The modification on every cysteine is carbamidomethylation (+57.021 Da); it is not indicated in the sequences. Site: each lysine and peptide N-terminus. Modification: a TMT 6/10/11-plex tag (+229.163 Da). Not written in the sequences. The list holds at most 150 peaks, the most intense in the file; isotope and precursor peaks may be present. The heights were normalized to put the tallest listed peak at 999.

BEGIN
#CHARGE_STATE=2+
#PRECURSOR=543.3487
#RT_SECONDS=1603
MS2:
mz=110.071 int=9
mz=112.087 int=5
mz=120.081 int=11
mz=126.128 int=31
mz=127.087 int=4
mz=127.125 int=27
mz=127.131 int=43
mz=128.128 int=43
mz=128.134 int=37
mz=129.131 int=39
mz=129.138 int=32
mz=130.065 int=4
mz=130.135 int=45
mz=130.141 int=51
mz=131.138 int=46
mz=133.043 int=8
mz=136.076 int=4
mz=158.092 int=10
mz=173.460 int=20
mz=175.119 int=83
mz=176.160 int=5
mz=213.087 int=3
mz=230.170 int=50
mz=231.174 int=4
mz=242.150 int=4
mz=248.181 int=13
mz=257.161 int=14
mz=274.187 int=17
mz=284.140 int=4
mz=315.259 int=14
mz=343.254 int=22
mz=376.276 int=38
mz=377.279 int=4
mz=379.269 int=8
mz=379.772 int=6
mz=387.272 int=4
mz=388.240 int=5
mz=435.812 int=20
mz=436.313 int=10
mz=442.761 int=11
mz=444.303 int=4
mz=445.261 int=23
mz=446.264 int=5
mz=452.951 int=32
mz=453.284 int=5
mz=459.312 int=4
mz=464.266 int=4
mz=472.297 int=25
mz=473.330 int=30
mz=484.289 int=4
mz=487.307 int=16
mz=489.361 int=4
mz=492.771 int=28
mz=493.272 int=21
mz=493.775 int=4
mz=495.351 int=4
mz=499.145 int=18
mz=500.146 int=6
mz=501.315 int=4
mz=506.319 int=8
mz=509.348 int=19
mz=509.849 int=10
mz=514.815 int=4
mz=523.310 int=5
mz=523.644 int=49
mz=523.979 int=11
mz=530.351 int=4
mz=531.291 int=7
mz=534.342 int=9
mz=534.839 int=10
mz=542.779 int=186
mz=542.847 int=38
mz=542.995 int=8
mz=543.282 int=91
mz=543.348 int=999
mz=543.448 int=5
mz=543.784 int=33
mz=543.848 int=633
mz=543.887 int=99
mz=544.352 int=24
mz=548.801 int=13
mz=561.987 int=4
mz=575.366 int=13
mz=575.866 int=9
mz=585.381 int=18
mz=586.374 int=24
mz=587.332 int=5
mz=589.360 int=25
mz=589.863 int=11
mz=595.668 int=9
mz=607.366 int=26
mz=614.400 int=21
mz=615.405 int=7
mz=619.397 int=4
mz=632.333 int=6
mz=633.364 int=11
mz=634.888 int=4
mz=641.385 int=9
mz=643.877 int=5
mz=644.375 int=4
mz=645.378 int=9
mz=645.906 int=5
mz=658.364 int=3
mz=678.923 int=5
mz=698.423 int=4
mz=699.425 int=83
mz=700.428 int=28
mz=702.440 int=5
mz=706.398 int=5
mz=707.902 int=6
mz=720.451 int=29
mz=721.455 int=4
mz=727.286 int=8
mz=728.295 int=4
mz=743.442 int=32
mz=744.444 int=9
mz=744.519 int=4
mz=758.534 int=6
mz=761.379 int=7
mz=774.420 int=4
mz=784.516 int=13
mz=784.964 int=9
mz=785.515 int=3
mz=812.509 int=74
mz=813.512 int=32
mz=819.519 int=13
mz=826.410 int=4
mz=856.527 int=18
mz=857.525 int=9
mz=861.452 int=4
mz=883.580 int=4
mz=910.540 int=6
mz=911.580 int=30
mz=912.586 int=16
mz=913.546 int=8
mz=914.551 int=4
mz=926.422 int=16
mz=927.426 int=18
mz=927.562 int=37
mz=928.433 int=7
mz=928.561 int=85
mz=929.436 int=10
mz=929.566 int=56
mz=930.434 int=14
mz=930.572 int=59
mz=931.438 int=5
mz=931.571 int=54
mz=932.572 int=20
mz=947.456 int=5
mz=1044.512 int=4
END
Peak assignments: y1 +R (175.119), y2 +V (274.187), y3 +L (387.272), y4 +N (501.315), y5 +L (614.400), y6 +E (743.442), b1 +L (343.254), b2 +E (472.297), b3 +L (585.381), b4 +N (699.425), b5 +L (812.509), b6 +V (911.580), y1-NH3 (158.092), y2-NH3 (257.161), y4-NH3 (484.289), a1 (315.259), a2 (444.303), a5 (784.516), a6 (883.580), p-H2O++ (534.342), p-NH3++ (534.839), p++ (543.348), imm R-NH3 (112.087), tag ion (230.170), reporter (126.128), reporter (127.125), reporter (127.131), reporter (128.128), reporter (128.134), reporter (129.131), reporter (129.138), reporter (130.135), reporter (130.141), reporter (131.138), tag ion M+1 (231.174), p++ M+1 (543.848), p++ M+2 (544.352), y5 M+1 (615.405), b4 M+1 (700.428), y6 M+1 (744.444), a5 M+1 (785.515), b5 M+1 (813.512), b6 M+1 (912.586)
Proposed sequence: LELNLVR [confident]
Formula: C46[13C]4H89N12[15N]O13; Error: +1.9 ppm; Backbone bonds with an ion: 6 of 6; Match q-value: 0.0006; Protein: Vesicle transport protein USE1 (USE1, Q9NZ43); Location: 6-12; Organism: Homo sapiens; Residues whose order the peaks leave open: none

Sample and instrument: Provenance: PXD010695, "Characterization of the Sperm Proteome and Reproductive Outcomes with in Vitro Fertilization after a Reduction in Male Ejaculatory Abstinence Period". Organism: Homo sapiens. The study asks why semen from a short ejaculatory abstinence gives better sperm quality and IVF outcomes. Normal men gave a semen sample after 3–7 days of abstinence and a second one after 1–3 hours, and sperm proteomes and protein lysine modifications were compared between the two abstinence periods. Sample details: material: sperm from semen; clinical group: normal. The protein sample was treated with trypsin for digestion. Note that the data were acquired on Orbitrap Fusion with HCD fragmentation.